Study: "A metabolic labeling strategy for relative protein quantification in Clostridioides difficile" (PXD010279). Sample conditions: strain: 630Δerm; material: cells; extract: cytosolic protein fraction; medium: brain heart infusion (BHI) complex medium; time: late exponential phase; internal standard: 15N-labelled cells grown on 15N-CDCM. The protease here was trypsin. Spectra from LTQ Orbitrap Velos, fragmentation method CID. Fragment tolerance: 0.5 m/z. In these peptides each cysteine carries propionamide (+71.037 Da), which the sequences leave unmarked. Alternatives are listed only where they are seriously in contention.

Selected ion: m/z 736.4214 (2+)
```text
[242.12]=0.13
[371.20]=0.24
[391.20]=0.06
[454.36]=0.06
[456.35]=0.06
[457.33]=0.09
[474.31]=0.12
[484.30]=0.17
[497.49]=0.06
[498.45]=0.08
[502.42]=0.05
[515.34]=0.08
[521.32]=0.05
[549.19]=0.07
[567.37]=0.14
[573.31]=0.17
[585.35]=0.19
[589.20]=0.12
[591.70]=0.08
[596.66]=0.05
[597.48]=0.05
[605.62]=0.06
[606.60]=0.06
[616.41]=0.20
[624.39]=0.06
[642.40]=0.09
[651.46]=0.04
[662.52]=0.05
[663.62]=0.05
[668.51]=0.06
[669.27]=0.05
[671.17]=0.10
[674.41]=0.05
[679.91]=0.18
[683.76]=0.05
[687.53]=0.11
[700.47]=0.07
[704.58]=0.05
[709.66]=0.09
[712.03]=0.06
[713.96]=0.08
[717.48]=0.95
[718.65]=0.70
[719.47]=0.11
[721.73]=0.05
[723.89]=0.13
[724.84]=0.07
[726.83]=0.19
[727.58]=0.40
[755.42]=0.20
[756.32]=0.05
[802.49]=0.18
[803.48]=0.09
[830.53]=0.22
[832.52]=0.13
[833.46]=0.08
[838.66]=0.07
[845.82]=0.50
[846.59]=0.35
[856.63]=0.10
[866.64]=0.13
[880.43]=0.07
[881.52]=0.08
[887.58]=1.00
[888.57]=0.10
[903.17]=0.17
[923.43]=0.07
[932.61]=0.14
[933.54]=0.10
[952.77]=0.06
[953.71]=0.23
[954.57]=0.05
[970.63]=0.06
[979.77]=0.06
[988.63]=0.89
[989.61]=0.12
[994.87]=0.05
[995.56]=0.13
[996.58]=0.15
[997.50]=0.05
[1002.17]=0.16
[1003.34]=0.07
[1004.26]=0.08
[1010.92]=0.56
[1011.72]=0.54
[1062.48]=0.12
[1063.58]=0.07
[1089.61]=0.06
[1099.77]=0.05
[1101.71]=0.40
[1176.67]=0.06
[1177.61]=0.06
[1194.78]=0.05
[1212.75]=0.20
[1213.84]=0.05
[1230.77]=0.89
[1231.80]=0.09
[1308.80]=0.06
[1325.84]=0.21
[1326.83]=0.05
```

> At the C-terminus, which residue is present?
K (lysine).

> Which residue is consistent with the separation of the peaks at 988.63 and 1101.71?
That is a gap of 113.08, so it matches leucine or isoleucine (L/I) (residue mass 113.08).

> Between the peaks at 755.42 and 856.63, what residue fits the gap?
Peak-to-peak difference 101.21; matches threonine (T), residue mass 101.05.

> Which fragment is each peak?
502.42 y4 | 616.41 y5 | 717.48 y6 | 830.53 y7 | 887.58 y8 | 988.63 y9 | 1101.71 y10 | 1230.77 y11 | 679.91 y12^2 | 242.12 b2 | 371.20 b3 | 484.30 b4 | 585.35 b5 | 642.40 b6 | 755.42 b7 | 856.63 b8 | 1325.84 b12 | 700.47 y6-NH3 | 567.37 b5-H2O | 624.39 b6-H2O | 838.66 b8-H2O | 1194.78 b11-H2O | 1308.80 b12-NH3 | 456.35 a4 | 1212.75 b11 or y11-H2O | 727.58 parent-H2O^2 | 756.32 b7 13C | 888.57 y8 13C | 989.61 y9 13C | 1231.80 y11 13C | 1326.83 b12 13C

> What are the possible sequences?
IQELTGITNELIK [99%]

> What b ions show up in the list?
b2, b3, b4, b5, b6, b7, b8 and b12.

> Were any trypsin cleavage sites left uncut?
Count: 0.

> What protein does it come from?
DNA polymerase III PolC-type (polC, Q18BG8), residues 466 to 478.